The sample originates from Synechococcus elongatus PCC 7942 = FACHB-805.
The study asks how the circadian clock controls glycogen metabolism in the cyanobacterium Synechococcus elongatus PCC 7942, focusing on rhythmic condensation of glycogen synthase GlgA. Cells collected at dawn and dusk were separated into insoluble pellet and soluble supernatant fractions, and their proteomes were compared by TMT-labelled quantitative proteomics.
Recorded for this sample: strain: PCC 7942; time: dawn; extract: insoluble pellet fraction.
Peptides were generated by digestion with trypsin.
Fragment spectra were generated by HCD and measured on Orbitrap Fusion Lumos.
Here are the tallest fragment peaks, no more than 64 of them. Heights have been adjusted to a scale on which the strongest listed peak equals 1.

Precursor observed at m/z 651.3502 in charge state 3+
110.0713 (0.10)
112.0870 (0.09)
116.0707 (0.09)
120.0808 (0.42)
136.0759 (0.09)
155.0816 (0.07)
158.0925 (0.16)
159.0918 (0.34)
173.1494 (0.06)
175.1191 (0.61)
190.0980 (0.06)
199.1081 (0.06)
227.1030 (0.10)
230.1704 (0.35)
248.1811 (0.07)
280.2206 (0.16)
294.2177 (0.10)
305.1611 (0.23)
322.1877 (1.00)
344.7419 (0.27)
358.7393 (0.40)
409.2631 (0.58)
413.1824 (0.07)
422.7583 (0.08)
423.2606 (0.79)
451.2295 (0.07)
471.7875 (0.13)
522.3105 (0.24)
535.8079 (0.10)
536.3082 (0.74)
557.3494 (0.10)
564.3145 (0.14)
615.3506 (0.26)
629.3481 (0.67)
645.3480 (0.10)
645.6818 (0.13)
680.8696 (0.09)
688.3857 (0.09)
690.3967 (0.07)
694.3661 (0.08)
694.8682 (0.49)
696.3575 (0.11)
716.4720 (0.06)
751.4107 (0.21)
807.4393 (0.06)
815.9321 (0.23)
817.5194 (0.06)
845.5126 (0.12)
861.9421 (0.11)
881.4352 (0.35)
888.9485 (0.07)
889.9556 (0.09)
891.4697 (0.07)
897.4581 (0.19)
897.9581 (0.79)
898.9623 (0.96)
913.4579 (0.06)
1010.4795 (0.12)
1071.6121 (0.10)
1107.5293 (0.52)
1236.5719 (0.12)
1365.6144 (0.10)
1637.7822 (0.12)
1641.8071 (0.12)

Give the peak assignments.
175.1191: y1
322.1877: y2
451.2295: y3
564.3145: y4
881.4352: y6
1010.4795: y7
1107.5293: y8
1236.5719: y9
1365.6144: y10
294.2177: b1^2
716.4720: b2
358.7393: b2^2
845.5126: b3
423.2606: b3^2
471.7875: b4^2
1071.6121: b5
536.3082: b5^2
629.3481: b6^2
694.8682: b7^2
751.4107: b8^2
815.9321: b9^2
158.0925: y1-NH3
305.1611: y2-NH3
817.5194: a3
645.3480: p-H2O^3
199.1081: int. EP-CO
227.1030: int. EP
413.1824: int. PEW
112.0870: imm(R-NH3)
120.0808: imm(F)
159.0918: imm(W)
230.1704: whole tag
645.6818: p-H2O^3 iso1

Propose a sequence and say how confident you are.
* (+229.16)-K(+229.16)EEPEWMLEFR (almost certain)

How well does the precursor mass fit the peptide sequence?
Error +0.4 ppm vs. calculated m/z 651.3499.